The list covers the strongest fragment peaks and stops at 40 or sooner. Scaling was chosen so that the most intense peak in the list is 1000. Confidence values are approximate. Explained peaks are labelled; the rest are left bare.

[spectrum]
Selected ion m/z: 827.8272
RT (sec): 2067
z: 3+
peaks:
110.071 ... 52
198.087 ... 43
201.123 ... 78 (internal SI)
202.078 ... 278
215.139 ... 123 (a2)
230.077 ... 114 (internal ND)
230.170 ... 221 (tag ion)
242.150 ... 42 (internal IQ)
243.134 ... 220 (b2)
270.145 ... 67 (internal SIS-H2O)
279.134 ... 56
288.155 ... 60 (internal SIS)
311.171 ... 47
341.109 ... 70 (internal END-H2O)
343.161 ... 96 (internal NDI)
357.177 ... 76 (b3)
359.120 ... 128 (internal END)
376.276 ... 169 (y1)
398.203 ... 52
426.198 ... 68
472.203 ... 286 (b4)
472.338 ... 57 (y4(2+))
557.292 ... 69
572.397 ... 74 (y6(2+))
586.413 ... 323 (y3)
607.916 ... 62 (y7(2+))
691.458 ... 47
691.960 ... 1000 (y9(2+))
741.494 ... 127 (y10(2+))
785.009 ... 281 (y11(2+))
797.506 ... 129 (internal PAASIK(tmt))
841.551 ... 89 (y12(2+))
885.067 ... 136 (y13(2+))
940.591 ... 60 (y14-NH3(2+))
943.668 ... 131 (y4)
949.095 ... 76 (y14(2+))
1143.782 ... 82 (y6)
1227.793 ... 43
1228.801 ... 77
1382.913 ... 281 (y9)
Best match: IENDIQSISVPAASIK(tmt)PIK(tmt) 99%
Matched intensity: 85%
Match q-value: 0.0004

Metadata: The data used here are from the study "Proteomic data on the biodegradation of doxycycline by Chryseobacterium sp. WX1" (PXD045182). The sample originates from Chryseobacterium sp. P567. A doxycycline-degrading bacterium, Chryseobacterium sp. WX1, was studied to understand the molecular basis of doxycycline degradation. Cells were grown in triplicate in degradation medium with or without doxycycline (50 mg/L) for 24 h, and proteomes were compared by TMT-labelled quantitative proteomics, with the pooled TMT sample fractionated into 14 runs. Sample conditions: strain: WX1; material: cells; time: 24 h; medium: doxycycline degradation medium. Protein digestion was performed with trypsin. Spectra were acquired by HCD fragmentation; the instrument was Orbitrap Exploris 480.